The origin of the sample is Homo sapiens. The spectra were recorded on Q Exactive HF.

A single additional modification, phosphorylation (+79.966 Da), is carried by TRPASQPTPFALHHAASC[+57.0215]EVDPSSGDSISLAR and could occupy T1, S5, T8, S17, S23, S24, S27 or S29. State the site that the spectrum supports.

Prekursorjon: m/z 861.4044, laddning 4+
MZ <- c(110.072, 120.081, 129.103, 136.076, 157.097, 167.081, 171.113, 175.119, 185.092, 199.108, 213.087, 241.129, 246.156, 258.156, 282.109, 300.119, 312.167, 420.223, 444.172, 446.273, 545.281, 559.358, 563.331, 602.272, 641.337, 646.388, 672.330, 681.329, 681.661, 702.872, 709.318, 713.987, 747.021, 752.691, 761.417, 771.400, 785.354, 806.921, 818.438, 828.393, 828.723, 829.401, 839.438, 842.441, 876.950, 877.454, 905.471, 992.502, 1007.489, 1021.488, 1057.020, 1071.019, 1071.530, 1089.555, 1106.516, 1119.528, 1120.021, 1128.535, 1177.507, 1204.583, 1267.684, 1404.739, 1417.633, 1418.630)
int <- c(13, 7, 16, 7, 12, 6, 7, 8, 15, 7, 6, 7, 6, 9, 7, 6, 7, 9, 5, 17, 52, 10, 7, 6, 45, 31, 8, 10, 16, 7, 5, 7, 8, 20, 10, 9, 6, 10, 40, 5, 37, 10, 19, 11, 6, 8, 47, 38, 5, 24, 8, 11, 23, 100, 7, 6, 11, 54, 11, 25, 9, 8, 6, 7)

The site is S17, and the peptide is written TRPASQPTPFALHHAAS[+79.9663]C[+57.0215]EVDPSSGDSISLAR. Evidence: y11++ at 545.281, y10+ at 992.502 and y11+ at 1089.555. Fits S17. Does not fit S23. Fits S17, not S24: y11++ at 545.281, y9+ at 905.471 and y11+ at 1089.555. The signal assigned to b15++ at 806.921, b8+ at 839.438 and b16++ at 842.441 is compatible with S17 and not with T8.

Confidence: 99%
Peak assignments:
* 110.072 = Imm-H
* 120.081 = Imm-F
* 157.097 = internal PS-CO
* 167.081 = internal PS-H2O
* 171.113 = internal PT-CO
* 175.119 = y1+
* 185.092 = internal PS
* 199.108 = internal PT
* 213.087 = internal DP
* 241.129 = b2-NH3+
* 246.156 = y2+
* 258.156 = b2+
* 282.109 = internal DPS-H2O
* 300.119 = internal DPS
* 312.167 = b6-H2O++
* 420.223 = b8++
* 444.172 = internal PSSGD
* 446.273 = y4+
* 545.281 = y11++
* 559.358 = y5+
* 641.337 = b6+
* 646.388 = y6+
* 702.872 = b13++
* 713.987 = b19+++
* 761.417 = y7+
* 771.400 = b14++
* 785.354 = b21+++
* 806.921 = b15++
* 818.438 = y8+
* 839.438 = b8+
* 842.441 = b16++
* 876.950 = b17-H3PO4++
* 877.454 = b17-H3PO4++ 13C
* 905.471 = y9+
* 992.502 = y10+
* 1021.488 = b19-H3PO4++
* 1071.019 = b20-H3PO4++
* 1071.530 = b20-H3PO4++ 13C
* 1089.555 = y11+
* 1120.021 = b20++
* 1128.535 = b21-H3PO4++
* 1204.583 = y12+
* 1267.684 = b12+
* 1404.739 = b13+